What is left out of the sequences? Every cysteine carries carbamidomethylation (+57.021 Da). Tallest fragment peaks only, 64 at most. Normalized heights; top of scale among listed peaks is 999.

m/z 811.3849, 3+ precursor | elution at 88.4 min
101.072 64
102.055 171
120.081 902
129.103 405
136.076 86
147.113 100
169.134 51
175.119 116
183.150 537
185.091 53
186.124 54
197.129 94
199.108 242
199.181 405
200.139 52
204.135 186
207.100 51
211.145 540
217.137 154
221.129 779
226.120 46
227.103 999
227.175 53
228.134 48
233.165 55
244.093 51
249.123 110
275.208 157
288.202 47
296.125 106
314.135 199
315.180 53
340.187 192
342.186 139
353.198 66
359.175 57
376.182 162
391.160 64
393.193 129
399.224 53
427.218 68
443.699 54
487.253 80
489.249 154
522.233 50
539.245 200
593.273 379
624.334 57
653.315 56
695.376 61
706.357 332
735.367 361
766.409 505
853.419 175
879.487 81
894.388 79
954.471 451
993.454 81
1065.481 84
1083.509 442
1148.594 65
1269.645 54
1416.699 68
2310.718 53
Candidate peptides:
* TSM(+15.99)DSDKIVENIETFLAEMSR (0.99)
Theoretical neutral mass: 2431.1247 Da | Precursor error: +3.4 ppm | Intensity explained: 29% | Cleavages seen: 11 of 20 | Source protein: Large ribosomal subunit protein uL1 (rplA, A0A0B7GTZ5) | Protein positions: 174-194 | Measured neutral mass: 2431.133 Da | Residues the ladder does not order: T1-K7, E10-I12, M19-S20
Fragment ions: imm(E) 102.055, imm(F) 120.081, y1 175.119, b7^2 391.160, y3 393.193, y7^2 427.218, y4 522.233, y5 593.273, y6 706.357, y7 853.419, b8 894.388, y8 954.471, b9 993.454, y9 1083.509
Further peaks fit a co-eluting peptide: LIPLMILNMLEGKDLPVYGDGK [z=3] - y1 147.113, y2 204.135, b2 227.175, y4 376.182, y5 539.245, y7 735.367, y11 1148.594

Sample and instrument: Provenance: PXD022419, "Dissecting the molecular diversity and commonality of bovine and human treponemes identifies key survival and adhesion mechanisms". Conditions of this sample: material: cell pellet. Proteins were proteolysed with trypsin. Acquisition instrument: Q Exactive.